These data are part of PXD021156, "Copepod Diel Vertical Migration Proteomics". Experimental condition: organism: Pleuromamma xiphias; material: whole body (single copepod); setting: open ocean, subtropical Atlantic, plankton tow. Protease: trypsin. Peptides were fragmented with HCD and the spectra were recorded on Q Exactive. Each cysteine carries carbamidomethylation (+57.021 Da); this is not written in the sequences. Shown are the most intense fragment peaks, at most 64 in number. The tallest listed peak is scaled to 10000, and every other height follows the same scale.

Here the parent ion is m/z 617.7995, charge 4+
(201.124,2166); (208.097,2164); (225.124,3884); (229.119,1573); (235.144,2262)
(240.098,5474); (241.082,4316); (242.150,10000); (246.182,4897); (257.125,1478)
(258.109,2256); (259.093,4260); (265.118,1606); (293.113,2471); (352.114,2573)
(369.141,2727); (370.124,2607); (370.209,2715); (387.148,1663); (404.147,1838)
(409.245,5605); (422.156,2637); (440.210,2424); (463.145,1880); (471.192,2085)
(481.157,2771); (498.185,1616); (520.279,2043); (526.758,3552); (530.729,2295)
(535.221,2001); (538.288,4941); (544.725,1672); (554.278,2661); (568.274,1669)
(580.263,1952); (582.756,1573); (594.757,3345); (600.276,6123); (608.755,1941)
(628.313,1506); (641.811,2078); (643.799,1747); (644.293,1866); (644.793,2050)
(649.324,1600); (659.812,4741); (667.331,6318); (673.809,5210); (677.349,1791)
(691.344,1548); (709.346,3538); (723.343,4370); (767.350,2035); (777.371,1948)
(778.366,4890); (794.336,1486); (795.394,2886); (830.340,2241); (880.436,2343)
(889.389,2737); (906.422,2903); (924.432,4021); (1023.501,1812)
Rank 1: LQQFFNHHM(ox)FVLE(me)QEEYAK, 30%
Ion assignments: 201.12 -> y2-NH3, 225.12 -> b2-NH3, 242.15 -> b2, 370.21 -> b3, 404.15 -> int(EEY-H2O), 422.16 -> int(EEY), 526.76 -> b8(2+), 600.28 -> b9(2+), 673.81 -> b10(2+), 723.34 -> b11(2+), 777.37 -> y12(2+), 1023.50 -> y8